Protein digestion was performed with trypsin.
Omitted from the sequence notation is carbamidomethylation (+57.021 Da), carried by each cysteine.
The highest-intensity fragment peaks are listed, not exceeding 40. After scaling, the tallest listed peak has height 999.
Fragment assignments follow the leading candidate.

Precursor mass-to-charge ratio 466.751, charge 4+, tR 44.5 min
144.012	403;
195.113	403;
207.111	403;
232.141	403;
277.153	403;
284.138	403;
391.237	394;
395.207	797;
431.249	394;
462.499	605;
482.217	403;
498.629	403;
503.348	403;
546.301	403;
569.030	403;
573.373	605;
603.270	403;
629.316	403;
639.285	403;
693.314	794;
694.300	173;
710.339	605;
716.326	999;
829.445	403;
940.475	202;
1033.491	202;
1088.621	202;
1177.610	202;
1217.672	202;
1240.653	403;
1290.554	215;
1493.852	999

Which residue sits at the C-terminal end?
Residue: arginine (R).

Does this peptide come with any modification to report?
No.

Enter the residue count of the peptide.
A total of 15 residues.

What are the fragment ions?
y6 (716.326) | y12 (1493.852) | y3 (395.207) | parent-NH3++++ (462.499) | y2 (232.141) | int(PW) (284.138) | y4 (482.217) | y5 (629.316) | y7 (829.445) | y10 (1240.653) | y8-NH3 (940.475) | b10-H2O (1217.672)

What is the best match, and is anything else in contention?
CPLPRPWKLSFSYGR (prob. 99%)

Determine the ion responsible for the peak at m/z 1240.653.
What appears at m/z 1240.653 is y10, namely the last 10 residues (PWKLSFSYGR), charge 1+.

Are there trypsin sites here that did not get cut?
Yes, 1; the enzyme did not cut after K8.

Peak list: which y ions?
y2, y3, y4, y5, y6, y7, y10 and y12.

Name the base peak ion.
At m/z 716.326 the ion is y6, which denotes the last 6 residues (SFSYGR), charge 1+.